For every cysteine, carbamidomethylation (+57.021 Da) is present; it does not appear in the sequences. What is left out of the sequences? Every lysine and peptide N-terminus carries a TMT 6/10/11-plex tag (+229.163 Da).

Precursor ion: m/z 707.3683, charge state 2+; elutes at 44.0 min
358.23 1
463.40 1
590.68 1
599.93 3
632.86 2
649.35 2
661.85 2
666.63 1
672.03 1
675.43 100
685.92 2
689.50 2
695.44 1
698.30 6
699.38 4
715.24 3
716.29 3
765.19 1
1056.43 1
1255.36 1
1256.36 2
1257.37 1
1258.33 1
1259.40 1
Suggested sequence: CM[Oxidation]VEWSK
Estimated confidence: 0.90
Modifications: oxidation on M2
Chemical formula: C56[13C]8H102N12[15N]2O17S2
Calculated mass: 1412.7198 Da
Error: +1.6 ppm
Backbone bonds with an ion: 1 of 6
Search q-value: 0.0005
Precursor neutral mass: 1412.722 Da
Order not shown by the fragments: C1-E4, W5-K7
Explained peaks: 698.30 [p-H2O++] | 649.35 [y3]

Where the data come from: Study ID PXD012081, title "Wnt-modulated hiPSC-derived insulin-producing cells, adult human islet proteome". Material from Homo sapiens was analysed. Experimental condition: run type: fraction series; material: hiPSC-derived pancreatic endocrine cells and adult pancreatic islets (mixed in TMT pool); extract: basic pH reversed-phase peptide fraction. The digestion used trypsin. Instrument: Orbitrap Fusion (fragmentation by CID). Fragment m/z values are accurate only to about 0.5.